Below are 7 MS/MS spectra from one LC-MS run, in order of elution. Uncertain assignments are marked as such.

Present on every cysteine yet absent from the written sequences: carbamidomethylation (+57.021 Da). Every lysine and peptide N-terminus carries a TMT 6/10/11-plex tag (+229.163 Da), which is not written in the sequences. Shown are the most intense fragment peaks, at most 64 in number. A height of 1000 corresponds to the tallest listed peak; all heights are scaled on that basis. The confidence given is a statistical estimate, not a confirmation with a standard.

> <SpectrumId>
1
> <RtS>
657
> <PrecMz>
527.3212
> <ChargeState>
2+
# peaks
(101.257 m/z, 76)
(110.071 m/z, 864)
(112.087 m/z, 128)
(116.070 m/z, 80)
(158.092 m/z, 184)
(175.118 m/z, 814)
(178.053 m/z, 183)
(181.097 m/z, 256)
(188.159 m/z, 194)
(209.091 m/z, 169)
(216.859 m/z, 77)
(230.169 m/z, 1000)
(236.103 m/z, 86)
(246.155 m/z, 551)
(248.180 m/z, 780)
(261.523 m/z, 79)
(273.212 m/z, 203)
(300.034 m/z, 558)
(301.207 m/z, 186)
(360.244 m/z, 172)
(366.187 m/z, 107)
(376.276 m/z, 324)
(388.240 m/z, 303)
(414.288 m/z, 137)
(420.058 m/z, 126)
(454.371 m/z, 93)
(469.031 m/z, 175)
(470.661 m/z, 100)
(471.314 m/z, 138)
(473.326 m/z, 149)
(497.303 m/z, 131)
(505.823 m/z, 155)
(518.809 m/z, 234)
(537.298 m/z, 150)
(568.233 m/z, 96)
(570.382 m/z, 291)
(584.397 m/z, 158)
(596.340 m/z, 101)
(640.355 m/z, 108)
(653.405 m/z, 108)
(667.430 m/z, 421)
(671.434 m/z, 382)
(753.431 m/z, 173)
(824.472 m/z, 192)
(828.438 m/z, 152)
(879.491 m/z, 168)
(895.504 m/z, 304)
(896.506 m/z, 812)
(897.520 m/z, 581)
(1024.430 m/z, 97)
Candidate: ALGISHAR, 99%
Elemental formula: C43[13C]4H81N14[15N]O12
Theoretical neutral mass: 1052.6294 Da
Intensity explained: 41%
Protein match: ATP-dependent RNA helicase DHX30 (DHX30, Q5ZI74)
Position in protein: 91-98
Ion assignments:
y(1) 175.118
y(2) 246.155
y(6) 640.355
y(7) 753.431
b(1) 301.207
b(2) 414.288
b(3) 471.314
b(4) 584.397
b(5) 671.434
y(1)-NH3 158.092
y(3)-NH3 366.187
a(1) 273.212
parent-NH3(2+) 518.809
immonium H 110.071
immonium R-NH3 112.087
cleaved tag 230.169

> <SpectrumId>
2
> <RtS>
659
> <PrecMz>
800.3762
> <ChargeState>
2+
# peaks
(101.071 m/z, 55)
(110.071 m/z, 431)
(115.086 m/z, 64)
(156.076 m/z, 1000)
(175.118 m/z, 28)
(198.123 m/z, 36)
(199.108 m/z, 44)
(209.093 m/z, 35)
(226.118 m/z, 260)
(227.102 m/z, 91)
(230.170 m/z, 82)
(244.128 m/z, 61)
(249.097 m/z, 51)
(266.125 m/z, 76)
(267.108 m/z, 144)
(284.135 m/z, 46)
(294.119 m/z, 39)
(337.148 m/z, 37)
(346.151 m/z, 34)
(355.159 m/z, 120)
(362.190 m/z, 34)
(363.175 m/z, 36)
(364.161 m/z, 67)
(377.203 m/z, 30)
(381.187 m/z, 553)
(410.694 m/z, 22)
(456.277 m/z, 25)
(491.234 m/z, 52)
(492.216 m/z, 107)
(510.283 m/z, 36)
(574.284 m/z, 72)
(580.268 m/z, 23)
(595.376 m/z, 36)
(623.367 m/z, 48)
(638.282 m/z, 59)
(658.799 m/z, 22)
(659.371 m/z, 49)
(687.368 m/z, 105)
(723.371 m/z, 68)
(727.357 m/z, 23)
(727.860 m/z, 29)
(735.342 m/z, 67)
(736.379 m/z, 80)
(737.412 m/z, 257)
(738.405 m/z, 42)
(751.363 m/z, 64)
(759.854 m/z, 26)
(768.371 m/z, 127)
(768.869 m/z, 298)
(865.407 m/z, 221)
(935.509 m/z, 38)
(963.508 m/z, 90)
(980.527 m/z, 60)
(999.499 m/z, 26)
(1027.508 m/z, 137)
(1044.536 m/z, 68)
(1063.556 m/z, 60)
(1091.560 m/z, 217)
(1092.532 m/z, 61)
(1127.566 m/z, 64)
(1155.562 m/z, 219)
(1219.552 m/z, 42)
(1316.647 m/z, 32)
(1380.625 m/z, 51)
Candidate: M(ox)M(ox)NINPEQPQH, 99%
Elemental formula: C63[13C]4H107N18[15N]O22S2
Theoretical neutral mass: 1598.7384 Da
Intensity explained: 69%
Protein match: SEC23-interacting protein (SEC23IP, A0A8V0XG70)
Position in protein: 1107-1117
Ion assignments:
y(1) 156.076
y(2) 284.135
y(3) 381.187
y(6) 735.342
b(1) 377.203
b(3) 638.282
b(4) 751.363
b(5) 865.407
b(8) 1219.552
y(2)-H2O 266.125
y(2)-NH3 267.108
y(3)-H2O 363.175
y(3)-NH3 364.161
y(4)-H2O 491.234
y(4)-NH3 492.216
b(3)-CH4SO 574.284
b(4)-CH4SO 687.368
b(7)-CH4SO 1027.508
b(8)-CH4SO 1155.562
a(4) 723.371
parent-CH4SO(2+) 768.371
internal QP-CO 198.123
internal PE-CO 199.108
internal PE-H2O 209.093
internal QP 226.118
internal PE 227.102
internal PEQ-H2O 337.148
internal PEQ 355.159
internal PEQPQ 580.268
immonium Q 101.071
immonium H 110.071
cleaved tag 230.170

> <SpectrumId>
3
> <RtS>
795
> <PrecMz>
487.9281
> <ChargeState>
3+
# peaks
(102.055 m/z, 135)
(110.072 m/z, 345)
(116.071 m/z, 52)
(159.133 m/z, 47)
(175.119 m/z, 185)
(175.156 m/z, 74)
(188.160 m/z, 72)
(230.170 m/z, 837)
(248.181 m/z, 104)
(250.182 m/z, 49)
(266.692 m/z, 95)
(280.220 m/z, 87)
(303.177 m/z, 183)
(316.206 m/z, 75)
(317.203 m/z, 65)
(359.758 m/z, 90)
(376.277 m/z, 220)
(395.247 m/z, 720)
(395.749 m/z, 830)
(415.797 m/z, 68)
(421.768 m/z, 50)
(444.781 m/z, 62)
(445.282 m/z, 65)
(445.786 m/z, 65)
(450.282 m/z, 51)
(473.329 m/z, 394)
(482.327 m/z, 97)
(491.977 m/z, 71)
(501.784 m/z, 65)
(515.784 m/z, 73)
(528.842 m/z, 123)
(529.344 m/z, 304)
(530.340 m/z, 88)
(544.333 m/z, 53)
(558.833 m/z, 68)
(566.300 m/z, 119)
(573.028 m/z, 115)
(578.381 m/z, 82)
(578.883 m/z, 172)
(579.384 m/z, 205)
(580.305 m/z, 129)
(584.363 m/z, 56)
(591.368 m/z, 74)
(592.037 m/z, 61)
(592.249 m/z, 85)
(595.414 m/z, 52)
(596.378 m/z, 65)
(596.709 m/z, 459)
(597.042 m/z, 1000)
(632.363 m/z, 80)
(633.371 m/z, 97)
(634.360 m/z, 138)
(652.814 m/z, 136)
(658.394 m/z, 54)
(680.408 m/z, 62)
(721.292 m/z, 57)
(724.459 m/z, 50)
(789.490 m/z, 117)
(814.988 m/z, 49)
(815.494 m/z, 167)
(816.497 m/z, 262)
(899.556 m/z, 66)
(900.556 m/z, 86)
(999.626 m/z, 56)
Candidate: LRLEECEQR, 90%
Elemental formula: C57[13C]4H105N18[15N]O20S
Theoretical neutral mass: 1460.7609 Da
Intensity explained: 19%
Protein match: Microtubule actin crosslinking factor 1 (MACF1, A0A8V0Z4R2)
Position in protein: 1051-1059
Ion assignments:
y(1) 175.119
y(2) 303.177
y(4) 592.249
y(5) 721.292
b(2)(2+) 250.182
b(6)(2+) 515.784
b(7)(2+) 580.305
b(2)-NH3 482.327
b(3)-NH3 595.414
b(4)-NH3 724.459
immonium E 102.055
cleaved tag 230.170

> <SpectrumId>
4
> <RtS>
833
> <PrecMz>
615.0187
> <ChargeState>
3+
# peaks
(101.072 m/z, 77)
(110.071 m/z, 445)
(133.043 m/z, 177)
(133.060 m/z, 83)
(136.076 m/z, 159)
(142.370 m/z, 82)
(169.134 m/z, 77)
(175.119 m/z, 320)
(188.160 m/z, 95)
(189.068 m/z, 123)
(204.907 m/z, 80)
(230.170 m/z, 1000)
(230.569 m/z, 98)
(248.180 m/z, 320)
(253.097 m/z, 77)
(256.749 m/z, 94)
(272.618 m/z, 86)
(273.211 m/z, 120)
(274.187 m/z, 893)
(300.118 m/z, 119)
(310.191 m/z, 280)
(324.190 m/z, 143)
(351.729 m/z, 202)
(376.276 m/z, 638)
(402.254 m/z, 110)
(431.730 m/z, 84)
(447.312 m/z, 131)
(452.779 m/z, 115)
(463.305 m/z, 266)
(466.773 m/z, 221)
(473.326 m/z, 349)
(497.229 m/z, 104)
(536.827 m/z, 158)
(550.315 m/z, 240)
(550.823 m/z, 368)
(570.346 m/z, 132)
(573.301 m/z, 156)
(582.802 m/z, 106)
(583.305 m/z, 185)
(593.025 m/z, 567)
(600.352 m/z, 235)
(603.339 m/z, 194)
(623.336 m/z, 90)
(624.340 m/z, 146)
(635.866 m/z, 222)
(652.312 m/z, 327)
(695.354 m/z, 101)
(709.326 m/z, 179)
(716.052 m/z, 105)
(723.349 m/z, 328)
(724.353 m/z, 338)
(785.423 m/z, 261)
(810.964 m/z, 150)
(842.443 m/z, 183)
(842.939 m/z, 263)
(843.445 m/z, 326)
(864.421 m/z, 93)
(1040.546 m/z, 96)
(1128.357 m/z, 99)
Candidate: KDTEPAVAPSDVR, 60%
Ion assignments:
y(1) 175.119
y(2) 274.187
y(5) 573.301
y(10) 1040.546
b(2)(2+) 351.729
b(3)(2+) 402.254
b(4)(2+) 466.773
b(6)(2+) 550.823
b(7)(2+) 600.352
b(8)(2+) 635.866
b(11)(2+) 785.423
internal PSD 300.118
cleaved tag 230.170

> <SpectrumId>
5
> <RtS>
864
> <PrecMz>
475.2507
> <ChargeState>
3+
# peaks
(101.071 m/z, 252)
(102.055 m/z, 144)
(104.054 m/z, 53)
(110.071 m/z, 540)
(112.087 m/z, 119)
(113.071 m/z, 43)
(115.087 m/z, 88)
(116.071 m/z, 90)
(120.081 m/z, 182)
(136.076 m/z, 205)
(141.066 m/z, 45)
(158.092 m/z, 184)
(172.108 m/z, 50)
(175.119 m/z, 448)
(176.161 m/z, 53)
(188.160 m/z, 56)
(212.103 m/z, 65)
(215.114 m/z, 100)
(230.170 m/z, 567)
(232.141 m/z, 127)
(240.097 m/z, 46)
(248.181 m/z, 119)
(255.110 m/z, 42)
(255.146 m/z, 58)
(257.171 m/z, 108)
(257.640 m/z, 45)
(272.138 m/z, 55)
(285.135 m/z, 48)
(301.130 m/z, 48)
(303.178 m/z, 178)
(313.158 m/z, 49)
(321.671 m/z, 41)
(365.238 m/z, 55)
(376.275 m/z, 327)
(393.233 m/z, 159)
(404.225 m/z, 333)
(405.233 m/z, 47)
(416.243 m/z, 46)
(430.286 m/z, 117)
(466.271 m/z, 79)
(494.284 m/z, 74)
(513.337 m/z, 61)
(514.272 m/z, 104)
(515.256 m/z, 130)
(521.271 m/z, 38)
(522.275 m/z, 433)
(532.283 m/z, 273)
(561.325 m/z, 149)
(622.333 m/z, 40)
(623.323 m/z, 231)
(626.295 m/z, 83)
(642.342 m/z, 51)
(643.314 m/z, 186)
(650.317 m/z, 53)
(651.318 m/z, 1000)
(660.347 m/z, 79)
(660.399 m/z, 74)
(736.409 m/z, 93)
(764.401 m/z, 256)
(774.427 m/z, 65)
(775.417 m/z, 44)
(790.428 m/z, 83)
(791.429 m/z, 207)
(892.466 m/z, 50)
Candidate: YEELQQTAGR, 99%
Elemental formula: C58[13C]4H99N16[15N]O21
Theoretical neutral mass: 1422.7306 Da
Intensity explained: 63%
Protein match: Keratin, type II cytoskeletal 5 (KRT5, P13647)
Position in protein: 365-374
Ion assignments:
y(1) 175.119
y(2) 232.141
y(3) 303.178
y(4) 404.225
y(5) 532.283
y(6) 660.347
b(1) 393.233
b(2) 522.275
b(3) 651.318
b(4) 764.401
b(5) 892.466
y(1)-NH3 158.092
y(2)-NH3 215.114
y(5)-H2O 514.272
y(5)-NH3 515.256
y(5)-H2O(2+) 257.640
y(6)-NH3 643.314
y(6)-H2O(2+) 321.671
a(1) 365.238
a(2) 494.284
a(3) 623.323
a(4) 736.409
immonium Q 101.071
immonium E 102.055
immonium R-NH3 112.087
immonium Y 136.076
cleaved tag 230.170

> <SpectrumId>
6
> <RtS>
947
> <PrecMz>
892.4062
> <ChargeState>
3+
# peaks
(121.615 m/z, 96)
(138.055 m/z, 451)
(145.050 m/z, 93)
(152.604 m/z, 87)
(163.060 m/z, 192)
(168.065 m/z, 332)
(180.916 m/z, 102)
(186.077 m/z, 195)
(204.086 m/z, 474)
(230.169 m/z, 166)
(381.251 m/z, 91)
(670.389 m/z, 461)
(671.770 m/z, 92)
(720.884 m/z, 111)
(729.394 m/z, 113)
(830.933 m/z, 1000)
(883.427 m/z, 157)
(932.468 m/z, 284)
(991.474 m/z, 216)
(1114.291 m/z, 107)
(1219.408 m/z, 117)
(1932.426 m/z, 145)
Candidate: not identified

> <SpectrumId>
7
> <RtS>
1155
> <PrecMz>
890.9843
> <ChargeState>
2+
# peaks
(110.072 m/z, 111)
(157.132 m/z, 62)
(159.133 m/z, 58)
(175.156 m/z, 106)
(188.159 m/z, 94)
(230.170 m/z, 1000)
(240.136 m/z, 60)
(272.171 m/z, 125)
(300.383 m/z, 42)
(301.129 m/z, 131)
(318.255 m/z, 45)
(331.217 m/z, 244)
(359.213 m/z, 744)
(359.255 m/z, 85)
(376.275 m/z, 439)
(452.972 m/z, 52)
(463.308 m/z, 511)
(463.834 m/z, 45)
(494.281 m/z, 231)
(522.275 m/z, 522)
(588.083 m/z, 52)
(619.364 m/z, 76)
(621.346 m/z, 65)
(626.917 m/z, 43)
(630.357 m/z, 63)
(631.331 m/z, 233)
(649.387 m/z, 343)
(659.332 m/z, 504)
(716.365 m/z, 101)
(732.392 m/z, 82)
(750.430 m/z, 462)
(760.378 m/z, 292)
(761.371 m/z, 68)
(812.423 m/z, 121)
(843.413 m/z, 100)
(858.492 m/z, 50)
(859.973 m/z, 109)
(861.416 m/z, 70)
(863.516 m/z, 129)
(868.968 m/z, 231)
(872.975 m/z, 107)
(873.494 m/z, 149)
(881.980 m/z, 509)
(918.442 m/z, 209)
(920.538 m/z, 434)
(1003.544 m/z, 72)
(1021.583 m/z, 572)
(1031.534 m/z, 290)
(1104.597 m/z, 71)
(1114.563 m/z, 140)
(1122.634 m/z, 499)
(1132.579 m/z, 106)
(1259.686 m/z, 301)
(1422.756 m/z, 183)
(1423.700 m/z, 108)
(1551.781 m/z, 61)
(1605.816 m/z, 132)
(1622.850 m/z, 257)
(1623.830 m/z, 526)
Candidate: EYHTTGLTWSK, 99%
Elemental formula: C76[13C]8H127N17[15N]2O23
Theoretical neutral mass: 1779.9561 Da
Intensity explained: 75%
Protein match: Adenylyl cyclase-associated protein (CAP1, A0A1D5Q032)
Position in protein: 192-202
Ion assignments:
y(1) 376.275
y(2) 463.308
y(3) 649.387
y(4) 750.430
y(5) 863.516
y(6) 920.538
y(7) 1021.583
y(8) 1122.634
y(9) 1259.686
y(9)(2+) 630.357
y(10) 1422.756
b(1) 359.213
b(2) 522.275
b(3) 659.332
b(4) 760.378
b(6) 918.442
b(7) 1031.534
b(8) 1132.579
y(9)-H2O(2+) 621.346
b(5)-H2O 843.413
b(8)-H2O 1114.563
a(1) 331.217
a(2) 494.281
a(3) 631.331
a(7) 1003.544
parent-H2O(2+) 881.980
internal YH 301.129
immonium H 110.072
cleaved tag 230.170

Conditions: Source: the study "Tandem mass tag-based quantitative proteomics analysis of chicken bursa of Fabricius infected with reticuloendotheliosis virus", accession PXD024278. The sample was prepared from Gallus gallus. Bursa ground in liquid nitrogen, TCA/acetone precipitation, SDS lysis, trypsin digestion, TMT labelling and pooling, high-pH reversed-phase fractionation into 6 fractions; nanoLC (EASY-nLC 1000) Q Exactive Plus DDA. Sample conditions: strain: specific-pathogen-free chicken; material: bursa of Fabricius; fraction: 5. For digestion, trypsin was used. Mass spectrometer Q Exactive Plus, fragmentation HCD.